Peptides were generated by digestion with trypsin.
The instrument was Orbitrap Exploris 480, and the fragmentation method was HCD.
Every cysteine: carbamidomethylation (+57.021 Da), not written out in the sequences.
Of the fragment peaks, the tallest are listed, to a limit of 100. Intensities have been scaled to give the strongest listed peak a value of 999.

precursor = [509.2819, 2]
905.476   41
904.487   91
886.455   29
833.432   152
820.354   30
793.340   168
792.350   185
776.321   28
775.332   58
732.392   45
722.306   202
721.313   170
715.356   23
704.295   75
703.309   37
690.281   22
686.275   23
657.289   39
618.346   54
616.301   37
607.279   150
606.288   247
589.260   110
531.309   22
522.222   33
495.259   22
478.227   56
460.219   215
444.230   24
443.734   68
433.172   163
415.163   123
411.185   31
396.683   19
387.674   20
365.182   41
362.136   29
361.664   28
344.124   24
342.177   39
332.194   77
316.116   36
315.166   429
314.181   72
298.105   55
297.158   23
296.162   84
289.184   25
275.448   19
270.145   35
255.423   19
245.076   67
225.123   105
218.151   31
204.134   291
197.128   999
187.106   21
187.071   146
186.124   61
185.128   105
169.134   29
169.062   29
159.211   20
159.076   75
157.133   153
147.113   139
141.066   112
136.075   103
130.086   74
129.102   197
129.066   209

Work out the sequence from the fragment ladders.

The neutral mass of the precursor (m/z 509.2819, 2+) is 1016.549 Da.

The y ladder begins at 19.018 (water plus a proton) and is read from the C-terminus:
y1 147.113: +128.095 = K
y2 218.151: +71.038 = A
y3 289.184: +71.033 = A
y5 531.309: +242.125 = a gap that could be E + L/I, or K + N
y6 618.346: +87.037 = S
y7 732.392: +114.046 = N
y8 833.432: +101.040 = T
y9 904.487: +71.055 = A
Last y ion to MH+: 113.07 = L/I

We read the b series from the N-terminus, starting from a proton (1.007):
b2 185.128: +184.121 = a gap that could be A + L/I
b? 616.301: +431.173 = an unresolved gap

Given the precursor mass, the b ion at 616.301 and the y ion at 531.309 break bonds that are 129.05 apart: E
Given the precursor mass, the b ion at 616.301 and the y ion at 289.184 break bonds that are 113.08 apart: L/I

Matched peptide: IATNSELAAK. Calculated mass: 1016.550 Da. The steps do not tell L from I, so the letters chosen there are not shown by the ladders.

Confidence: 0.99
Peaks accounted for:
129.102: y1-H2O
130.086: y1-NH3
147.113: y1
157.133: a2
185.128: b2
218.151: y2
289.184: y3
443.734: y9-H2O++
444.230: y9-NH3++
531.309: y5
616.301: b6
618.346: y6
715.356: y7-NH3
732.392: y7
833.432: y8
886.455: y9-H2O
904.487: y9